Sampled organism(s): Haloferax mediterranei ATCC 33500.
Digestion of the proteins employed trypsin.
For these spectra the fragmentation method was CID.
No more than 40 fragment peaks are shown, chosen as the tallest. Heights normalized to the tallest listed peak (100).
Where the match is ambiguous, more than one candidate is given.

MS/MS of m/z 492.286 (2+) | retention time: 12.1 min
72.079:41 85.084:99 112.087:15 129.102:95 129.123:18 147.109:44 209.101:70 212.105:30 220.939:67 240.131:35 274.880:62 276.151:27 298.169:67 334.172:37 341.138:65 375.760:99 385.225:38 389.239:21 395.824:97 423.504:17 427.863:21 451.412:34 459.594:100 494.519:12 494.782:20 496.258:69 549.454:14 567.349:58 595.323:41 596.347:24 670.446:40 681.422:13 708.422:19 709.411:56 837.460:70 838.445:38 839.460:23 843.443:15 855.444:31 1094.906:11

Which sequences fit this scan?
* RNPQVIEK, probability 95%

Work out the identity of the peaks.
* 72.079 = imm V
* 112.087 = imm R-NH3
* 129.102 = y1-H2O+
* 276.151 = y2+
* 298.169 = b5++
* 389.239 = y3+
* 496.258 = b4+
* 595.323 = b5+
* 708.422 = b6+
* 837.460 = b7+

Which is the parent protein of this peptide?
Protein translocase subunit SecY (secY, I3R7N6), residues 411 to 418.

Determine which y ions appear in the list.
y2 and y3.

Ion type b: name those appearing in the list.
b4, b5, b6 and b7.

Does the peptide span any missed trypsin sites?
1, C-terminal to R1.